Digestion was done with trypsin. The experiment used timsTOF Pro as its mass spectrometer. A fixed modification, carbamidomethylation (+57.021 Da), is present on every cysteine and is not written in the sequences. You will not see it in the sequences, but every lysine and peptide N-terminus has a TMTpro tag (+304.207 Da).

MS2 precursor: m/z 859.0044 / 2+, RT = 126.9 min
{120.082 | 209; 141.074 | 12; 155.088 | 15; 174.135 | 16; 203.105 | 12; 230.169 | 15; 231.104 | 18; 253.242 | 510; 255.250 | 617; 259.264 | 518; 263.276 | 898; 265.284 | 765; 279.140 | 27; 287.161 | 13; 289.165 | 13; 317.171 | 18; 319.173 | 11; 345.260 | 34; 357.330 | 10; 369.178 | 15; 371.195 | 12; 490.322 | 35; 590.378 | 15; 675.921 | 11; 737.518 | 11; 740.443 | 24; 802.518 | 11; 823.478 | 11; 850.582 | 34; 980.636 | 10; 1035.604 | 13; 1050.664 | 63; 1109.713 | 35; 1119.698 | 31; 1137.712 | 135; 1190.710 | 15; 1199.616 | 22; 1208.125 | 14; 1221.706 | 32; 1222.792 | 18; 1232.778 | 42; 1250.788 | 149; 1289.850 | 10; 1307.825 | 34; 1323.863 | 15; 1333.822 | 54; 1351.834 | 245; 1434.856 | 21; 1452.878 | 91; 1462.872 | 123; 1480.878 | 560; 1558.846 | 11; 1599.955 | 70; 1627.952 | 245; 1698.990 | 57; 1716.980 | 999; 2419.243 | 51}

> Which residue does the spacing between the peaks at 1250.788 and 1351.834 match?
Taking the difference yields 101.046, in agreement with threonine (T), residue mass 101.048.

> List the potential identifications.
KLEASITEFA
Estimated confidence: confident, 99%

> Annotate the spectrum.
1480.878 b8
1351.834 b7
1627.952 b9
120.082 immonium F
1250.788 b6
1137.712 b5
1462.872 b8-H2O
1452.878 a8
1599.955 a9
1050.664 b4
1333.822 b7-H2O
1232.778 b6-H2O
1109.713 a5
850.582 b2
1119.698 b5-H2O
1222.792 a6
737.518 b1

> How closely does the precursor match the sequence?
The expected m/z is 859.0050, making the error -0.7 ppm.

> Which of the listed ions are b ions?
b1, b2, b4, b5, b6, b7, b8 and b9.